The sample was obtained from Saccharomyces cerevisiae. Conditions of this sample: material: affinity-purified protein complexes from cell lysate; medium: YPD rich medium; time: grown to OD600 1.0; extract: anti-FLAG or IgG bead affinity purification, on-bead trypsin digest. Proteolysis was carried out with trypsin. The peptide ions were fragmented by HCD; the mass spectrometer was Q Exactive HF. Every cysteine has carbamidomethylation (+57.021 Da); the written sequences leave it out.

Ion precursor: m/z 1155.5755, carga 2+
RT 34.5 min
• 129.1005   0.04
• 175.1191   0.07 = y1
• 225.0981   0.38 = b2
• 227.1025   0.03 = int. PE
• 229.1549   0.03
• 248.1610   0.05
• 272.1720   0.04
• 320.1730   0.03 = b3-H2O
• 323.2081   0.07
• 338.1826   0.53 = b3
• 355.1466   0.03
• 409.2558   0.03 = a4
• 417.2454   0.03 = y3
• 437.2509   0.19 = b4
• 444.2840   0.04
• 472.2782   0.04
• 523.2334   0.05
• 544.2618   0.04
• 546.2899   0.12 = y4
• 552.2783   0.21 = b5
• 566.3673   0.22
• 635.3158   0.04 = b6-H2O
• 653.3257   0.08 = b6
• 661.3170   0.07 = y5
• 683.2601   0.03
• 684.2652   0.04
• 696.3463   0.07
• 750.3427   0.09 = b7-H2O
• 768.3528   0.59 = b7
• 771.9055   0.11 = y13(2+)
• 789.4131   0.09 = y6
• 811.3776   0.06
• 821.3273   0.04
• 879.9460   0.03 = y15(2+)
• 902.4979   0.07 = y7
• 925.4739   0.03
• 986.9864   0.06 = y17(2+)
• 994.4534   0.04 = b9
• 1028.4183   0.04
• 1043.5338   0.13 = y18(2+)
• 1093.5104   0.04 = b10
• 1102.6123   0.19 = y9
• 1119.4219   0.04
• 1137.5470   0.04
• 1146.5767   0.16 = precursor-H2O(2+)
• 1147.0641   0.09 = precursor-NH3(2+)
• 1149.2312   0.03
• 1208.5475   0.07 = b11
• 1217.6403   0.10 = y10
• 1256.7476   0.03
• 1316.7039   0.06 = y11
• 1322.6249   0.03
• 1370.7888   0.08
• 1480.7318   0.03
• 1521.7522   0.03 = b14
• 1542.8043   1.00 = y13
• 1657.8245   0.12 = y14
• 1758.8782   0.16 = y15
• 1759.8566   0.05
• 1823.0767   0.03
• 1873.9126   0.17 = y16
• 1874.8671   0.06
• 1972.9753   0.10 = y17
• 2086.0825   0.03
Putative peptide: SHLVDTDPEVDSIIKDEIER
Reliability: 99%
Modifications: none; Share of listed intensity explained: 79%; Cleavages seen: 15 of 19; Protein: Serine hydroxymethyltransferase, cytosolic (SHM2, P37291); Protein's organism: Saccharomyces cerevisiae; Measured neutral mass: 2309.136 Da; Peptide ends: one end was not made by the enzyme